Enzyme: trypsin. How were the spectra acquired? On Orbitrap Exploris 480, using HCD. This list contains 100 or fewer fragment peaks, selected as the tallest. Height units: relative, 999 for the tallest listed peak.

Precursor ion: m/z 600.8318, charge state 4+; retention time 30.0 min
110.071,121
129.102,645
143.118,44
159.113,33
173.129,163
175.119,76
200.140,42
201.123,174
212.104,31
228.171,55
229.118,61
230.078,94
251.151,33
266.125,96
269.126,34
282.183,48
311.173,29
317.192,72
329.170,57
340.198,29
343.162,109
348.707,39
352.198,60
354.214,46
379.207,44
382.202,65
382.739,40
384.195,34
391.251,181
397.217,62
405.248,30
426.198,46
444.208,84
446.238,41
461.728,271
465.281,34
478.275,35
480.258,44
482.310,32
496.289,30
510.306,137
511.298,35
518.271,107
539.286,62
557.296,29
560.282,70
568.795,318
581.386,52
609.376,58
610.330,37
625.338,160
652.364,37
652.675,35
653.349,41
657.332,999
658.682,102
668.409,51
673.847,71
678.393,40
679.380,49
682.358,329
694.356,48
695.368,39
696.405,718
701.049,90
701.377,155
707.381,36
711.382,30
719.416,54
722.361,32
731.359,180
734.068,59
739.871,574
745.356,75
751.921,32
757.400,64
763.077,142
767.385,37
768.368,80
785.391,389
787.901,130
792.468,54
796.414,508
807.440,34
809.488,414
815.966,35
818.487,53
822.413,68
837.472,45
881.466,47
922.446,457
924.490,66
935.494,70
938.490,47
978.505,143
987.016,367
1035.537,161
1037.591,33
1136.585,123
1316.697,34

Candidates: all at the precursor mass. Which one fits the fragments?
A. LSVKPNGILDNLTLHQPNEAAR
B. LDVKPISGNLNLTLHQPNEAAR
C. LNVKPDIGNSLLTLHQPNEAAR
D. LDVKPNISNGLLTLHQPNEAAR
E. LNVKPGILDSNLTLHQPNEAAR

(A)
The matched b and y ions number 30 for A, 21 for B, 18 for C, 19 for D and 20 for E.

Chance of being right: 0.99
Ion assignments: 175.119: y1 +R; 317.192: y3 +AA; 446.238: y4 +E; 560.282: y5 +N; 657.332: y6 +P; 329.170: y6(2+); 785.391: y7 +Q; 922.446: y8 +H; 461.728: y8(2+); 1035.537: y9 +L; 518.271: y9(2+); 1136.585: y10 +T; 568.795: y10(2+); 625.338: y11(2+) +L; 682.358: y12(2+) +N; 739.871: y13(2+) +D; 796.414: y14(2+) +L; 881.466: y16(2+) +GI; 938.490: y17(2+) +N; 987.016: y18(2+) +P; 701.049: y19(3+) +K; 734.068: y20(3+) +V; 763.077: y21(3+) +S; 201.123: b2 +LS; 696.405: b7; 348.707: b7(2+); 809.488: b8 +I; 405.248: b8(2+); 1037.591: b10 +LD; 652.364: b18(3+); 767.385: y7-H2O; 768.368: y7-NH3; 384.195: y7-H2O(2+); 673.847: y12-NH3(2+); 731.359: y13-NH3(2+); 787.901: y14-NH3(2+); 978.505: y18-NH3(2+); 282.183: b3-H2O; 678.393: b7-H2O; 679.380: b7-NH3; 792.468: b8-NH3; 173.129: a2; 668.409: a7; 212.104: int. PN; 228.171: int. VK; 229.118: int. LD; 230.078: int. DN; 251.151: int. LH; 266.125: int. HQ; 269.126: int. PNG; 340.198: int. KPN; 343.162: int. LDN; 352.198: int. TLH; 379.207: int. LHQ; 397.217: int. KPNG; 444.208: int. DNLT; 465.281: int. LTLH; 480.258: int. TLHQ; 110.071: Imm-H; 701.377: y19(3+) isotope